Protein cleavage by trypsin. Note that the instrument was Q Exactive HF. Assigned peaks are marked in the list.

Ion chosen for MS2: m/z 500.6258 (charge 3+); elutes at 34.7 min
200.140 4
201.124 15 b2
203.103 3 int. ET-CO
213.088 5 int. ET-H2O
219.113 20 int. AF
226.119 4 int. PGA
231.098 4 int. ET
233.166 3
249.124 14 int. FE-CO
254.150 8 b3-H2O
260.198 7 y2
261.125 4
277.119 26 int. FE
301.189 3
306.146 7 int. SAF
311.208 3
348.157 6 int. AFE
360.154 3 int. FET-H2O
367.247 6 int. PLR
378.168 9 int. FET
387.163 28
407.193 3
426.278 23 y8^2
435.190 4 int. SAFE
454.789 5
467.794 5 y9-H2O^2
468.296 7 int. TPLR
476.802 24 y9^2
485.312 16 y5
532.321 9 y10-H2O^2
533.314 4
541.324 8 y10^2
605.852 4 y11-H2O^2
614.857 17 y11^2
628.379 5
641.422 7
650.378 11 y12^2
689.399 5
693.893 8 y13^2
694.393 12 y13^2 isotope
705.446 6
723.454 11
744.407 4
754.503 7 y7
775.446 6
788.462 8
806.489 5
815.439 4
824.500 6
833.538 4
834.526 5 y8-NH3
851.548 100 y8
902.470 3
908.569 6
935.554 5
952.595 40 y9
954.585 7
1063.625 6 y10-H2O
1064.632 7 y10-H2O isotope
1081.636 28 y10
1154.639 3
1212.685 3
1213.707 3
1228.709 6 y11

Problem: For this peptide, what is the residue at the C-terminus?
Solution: Lysine (K)

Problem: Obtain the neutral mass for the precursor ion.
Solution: Computed: 1498.856 Da. Method: (m/z − 1.00728) × 3.

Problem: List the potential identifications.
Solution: LSAFETPLRPGALK
Confidence in the match: 99%

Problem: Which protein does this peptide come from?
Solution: Apolipophorin (Q68YP1), residues 1353 to 1366 (shared; other genes: 1).

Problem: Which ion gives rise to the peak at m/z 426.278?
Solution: m/z 426.278 = y8^2; the last 8 residues (PLRPGALK), charge 2+.

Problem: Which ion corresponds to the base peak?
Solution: At m/z 851.548: y8, corresponding to the last 8 residues (PLRPGALK), charge 1+.